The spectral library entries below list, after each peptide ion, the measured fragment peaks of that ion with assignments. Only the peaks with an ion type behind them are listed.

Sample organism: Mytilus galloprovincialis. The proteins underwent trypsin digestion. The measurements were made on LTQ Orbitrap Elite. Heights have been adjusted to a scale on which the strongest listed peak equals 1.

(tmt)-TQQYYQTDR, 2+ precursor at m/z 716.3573
(101.071,0.16) immonium Q
(136.076,1.00) immonium Y
(158.093,0.17) y1-NH3
(175.119,0.92) y1
(230.170,0.82) cleaved tag
(303.223,0.26) a1
(459.277,0.34) b2
(559.341,0.30) a3
(587.336,0.92) b3
(682.318,0.24) y5
(722.403,0.25) a4
(750.400,0.81) b4
(845.379,0.22) y6
(885.471,0.25) a5
(913.463,0.45) b5
(973.438,0.34) y7
(1084.467,0.20) y8-NH3
(1101.492,0.48) y8
Posterior probability: 99%

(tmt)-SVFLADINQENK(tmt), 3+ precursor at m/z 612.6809
(120.081,0.12) immonium F
(230.170,0.37) cleaved tag
(376.276,0.24) y1
(416.271,0.22) b2
(490.318,0.21) y2
(563.339,0.61) b3
(619.361,0.20) y3
(676.424,0.38) b4
(862.485,1.00) b6
Posterior probability: 99%

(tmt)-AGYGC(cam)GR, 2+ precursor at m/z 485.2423
(112.087,0.20) immonium R-NH3
(133.043,0.40) immonium C(cam)
(136.076,0.49) immonium Y
(158.093,0.63) y1-NH3
(175.119,0.82) y1
(215.114,0.26) y2-NH3
(230.171,1.00) cleaved tag
(232.141,0.21) y2
(273.214,0.24) a1
(301.209,0.28) b1
(358.230,0.60) b2
(493.299,0.38) a3
(521.294,0.53) b3
(578.315,0.56) b4
(669.276,0.53) y6
(710.352,0.35) a5
(738.349,0.26) b5
Posterior probability: 99%